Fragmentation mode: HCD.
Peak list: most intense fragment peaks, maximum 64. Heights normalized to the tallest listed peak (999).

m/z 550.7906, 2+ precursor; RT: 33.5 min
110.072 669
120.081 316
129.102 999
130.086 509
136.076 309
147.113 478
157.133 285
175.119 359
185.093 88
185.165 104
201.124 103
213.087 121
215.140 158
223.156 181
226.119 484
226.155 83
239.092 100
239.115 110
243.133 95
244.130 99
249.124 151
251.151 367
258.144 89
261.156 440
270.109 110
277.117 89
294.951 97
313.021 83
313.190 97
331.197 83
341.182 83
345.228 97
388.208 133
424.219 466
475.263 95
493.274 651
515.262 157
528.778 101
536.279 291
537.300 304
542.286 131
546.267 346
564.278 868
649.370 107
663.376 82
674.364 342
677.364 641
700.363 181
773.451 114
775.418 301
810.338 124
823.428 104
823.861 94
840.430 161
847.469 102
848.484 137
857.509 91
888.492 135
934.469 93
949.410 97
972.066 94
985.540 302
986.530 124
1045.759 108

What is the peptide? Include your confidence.
[-17.0265]-QTLTHIYNK
Certainty: 99%

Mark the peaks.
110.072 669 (H immonium)
120.081 316 (unassigned)
129.102 999 (y1-H2O)
130.086 509 (y1-NH3)
136.076 309 (Y immonium)
147.113 478 (y1)
157.133 285 (unassigned)
175.119 359 (unassigned)
185.093 88 (a2)
185.165 104 (unassigned)
201.124 103 (unassigned)
213.087 121 (b2)
215.140 158 (TL internal)
223.156 181 (HI-CO internal)
226.119 484 (unassigned)
226.155 83 (unassigned)
239.092 100 (unassigned)
239.115 110 (TH internal)
243.133 95 (unassigned)
244.130 99 (y2-NH3)
249.124 151 (unassigned)
251.151 367 (HI internal)
258.144 89 (unassigned)
261.156 440 (y2)
270.109 110 (unassigned)
277.117 89 (unassigned)
294.951 97 (unassigned)
313.021 83 (unassigned)
313.190 97 (unassigned)
331.197 83 (unassigned)
341.182 83 (unassigned)
345.228 97 (unassigned)
388.208 133 (y6++)
424.219 466 (y3)
475.263 95 (unassigned)
493.274 651 (unassigned)
515.262 157 (THIY internal)
528.778 101 (unassigned)
536.279 291 (a5)
537.300 304 (y4)
542.286 131 (prec-NH3++)
546.267 346 (b5-H2O)
564.278 868 (b5)
649.370 107 (a6)
663.376 82 (unassigned)
674.364 342 (y5)
677.364 641 (b6)
700.363 181 (unassigned)
773.451 114 (unassigned)
775.418 301 (y6)
810.338 124 (unassigned)
823.428 104 (unassigned)
823.861 94 (unassigned)
840.430 161 (b7)
847.469 102 (unassigned)
848.484 137 (unassigned)
857.509 91 (unassigned)
888.492 135 (y7)
934.469 93 (unassigned)
949.410 97 (unassigned)
972.066 94 (unassigned)
985.540 302 (unassigned)
986.530 124 (unassigned)
1045.759 108 (unassigned)